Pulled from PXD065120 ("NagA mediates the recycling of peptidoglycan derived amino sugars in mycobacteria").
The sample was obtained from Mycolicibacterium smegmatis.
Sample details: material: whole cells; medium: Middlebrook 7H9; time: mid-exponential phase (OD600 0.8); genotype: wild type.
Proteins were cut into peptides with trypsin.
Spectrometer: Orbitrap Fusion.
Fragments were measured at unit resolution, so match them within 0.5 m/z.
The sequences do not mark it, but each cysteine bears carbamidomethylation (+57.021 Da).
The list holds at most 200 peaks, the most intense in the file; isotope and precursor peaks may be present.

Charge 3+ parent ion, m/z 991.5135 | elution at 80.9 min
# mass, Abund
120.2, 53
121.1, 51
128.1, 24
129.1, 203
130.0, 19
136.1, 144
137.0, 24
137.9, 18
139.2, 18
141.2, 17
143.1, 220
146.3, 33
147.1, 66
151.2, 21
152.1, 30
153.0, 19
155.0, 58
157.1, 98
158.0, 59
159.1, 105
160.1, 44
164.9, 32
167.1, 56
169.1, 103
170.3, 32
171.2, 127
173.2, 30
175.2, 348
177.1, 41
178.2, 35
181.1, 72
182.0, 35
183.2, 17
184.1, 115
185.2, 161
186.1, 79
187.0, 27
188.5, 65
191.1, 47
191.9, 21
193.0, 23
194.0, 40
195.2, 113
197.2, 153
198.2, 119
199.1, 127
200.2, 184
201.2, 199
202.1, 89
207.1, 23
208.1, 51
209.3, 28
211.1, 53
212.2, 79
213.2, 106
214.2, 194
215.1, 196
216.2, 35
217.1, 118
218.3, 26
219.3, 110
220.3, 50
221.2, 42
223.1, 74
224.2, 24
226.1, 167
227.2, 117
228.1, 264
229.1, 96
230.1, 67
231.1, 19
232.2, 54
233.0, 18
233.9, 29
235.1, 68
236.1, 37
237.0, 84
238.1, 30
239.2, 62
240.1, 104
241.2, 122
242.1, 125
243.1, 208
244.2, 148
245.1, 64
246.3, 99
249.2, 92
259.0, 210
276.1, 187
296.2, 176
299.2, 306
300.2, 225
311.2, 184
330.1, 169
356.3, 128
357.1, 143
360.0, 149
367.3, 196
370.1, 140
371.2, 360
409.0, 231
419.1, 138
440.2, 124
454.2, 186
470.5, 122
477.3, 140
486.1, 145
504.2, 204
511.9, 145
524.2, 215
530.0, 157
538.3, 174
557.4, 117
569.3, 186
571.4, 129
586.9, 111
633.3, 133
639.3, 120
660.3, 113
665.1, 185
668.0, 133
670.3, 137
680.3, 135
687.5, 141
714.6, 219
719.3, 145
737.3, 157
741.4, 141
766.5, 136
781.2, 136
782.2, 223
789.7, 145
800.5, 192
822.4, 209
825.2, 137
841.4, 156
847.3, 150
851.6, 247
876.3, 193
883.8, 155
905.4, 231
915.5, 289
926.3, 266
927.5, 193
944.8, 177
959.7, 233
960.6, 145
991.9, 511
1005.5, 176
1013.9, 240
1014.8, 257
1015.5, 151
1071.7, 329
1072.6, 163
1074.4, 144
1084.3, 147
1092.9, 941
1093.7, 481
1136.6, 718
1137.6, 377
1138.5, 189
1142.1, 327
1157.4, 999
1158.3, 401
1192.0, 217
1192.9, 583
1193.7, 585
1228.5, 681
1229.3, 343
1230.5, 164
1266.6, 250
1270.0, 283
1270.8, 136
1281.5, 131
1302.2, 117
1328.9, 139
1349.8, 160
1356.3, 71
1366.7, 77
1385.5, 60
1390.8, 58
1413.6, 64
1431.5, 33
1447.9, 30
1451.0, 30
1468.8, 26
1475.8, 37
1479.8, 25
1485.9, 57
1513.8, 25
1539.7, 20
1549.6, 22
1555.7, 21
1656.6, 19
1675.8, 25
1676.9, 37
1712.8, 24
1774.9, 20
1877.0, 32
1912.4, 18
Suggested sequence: LEQM[Oxidation]AAEGTQFRPNVNVGVDITVAQLR 99%
Modifications: oxidation on M4
Formula: C127H210N38O42S
Matched peaks:
| m/z | ion |
|---|---|
| 175.2 | y1 |
| 687.5 | y6 |
| 800.5 | y7 |
| 915.5 | y8 |
| 1071.7 | y10 |
| 876.3 | y16(2+) |
| 1013.9 | y18(2+) |
| 1092.9 | y20(2+) |
| 1157.4 | y21(2+) |
| 1192.9 | y22(2+) |
| 1228.5 | y23(2+) |
| 243.1 | b2 |
| 371.2 | b3 |
| 660.3 | b6 |
| 1475.8 | b13 |
| 157.1 | y1-H2O |
| 1390.8 | b26-H2O(2+) |
| 215.1 | a2 |
| 120.2 | Imm-F |
| 1072.6 | y10 isotope |